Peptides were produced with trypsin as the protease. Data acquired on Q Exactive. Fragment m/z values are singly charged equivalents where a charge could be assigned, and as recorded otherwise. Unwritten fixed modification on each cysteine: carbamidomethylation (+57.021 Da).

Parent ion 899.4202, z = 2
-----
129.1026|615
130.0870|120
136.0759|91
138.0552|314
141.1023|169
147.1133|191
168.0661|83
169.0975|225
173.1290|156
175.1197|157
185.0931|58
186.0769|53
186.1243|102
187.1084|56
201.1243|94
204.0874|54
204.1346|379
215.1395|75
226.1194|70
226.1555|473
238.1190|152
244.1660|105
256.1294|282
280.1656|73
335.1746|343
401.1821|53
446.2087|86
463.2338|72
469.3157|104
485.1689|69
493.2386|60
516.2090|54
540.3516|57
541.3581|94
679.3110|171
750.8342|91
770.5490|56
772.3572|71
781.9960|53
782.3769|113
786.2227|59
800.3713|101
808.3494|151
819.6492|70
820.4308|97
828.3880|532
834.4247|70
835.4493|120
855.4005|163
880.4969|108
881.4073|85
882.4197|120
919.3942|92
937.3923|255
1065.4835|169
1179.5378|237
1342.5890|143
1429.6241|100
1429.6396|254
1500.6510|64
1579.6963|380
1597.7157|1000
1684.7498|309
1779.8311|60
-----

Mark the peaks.
y1-H2O (129.10), y1-NH3 (130.09), immonium Y (136.08), int(PA-CO) (141.10), y1 (147.11), int(PA) (169.10), a2 (173.13), int(SP) (185.09), y2-H2O (186.12), y2-NH3 (187.11), b2 (201.12), y2 (204.13), int(SPA-H2O) (238.12), int(SPA) (256.13), b3-H2O (280.17), y3 (335.17), y4-NH3 (446.21), y4 (463.23), int(SYNK) (493.24), y6 (679.31), y13 2+ (750.83), y7 (808.35), y8 (937.39), y9 (1065.48), y10 (1179.54), y11 (1342.59), y12 (1429.62), y13 (1500.65), y14-H2O (1579.70), y14 (1597.72), y15 (1684.75)

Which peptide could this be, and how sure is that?
ISPASYNKEESEQMGK
Confidence in the match: 99%

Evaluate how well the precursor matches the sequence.
By calculation the m/z is 899.4198, which means an error of +0.4 ppm.

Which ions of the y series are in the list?
y1, y2, y3, y4, y6, y7, y8, y9, y10, y11, y12, y13, y14 and y15.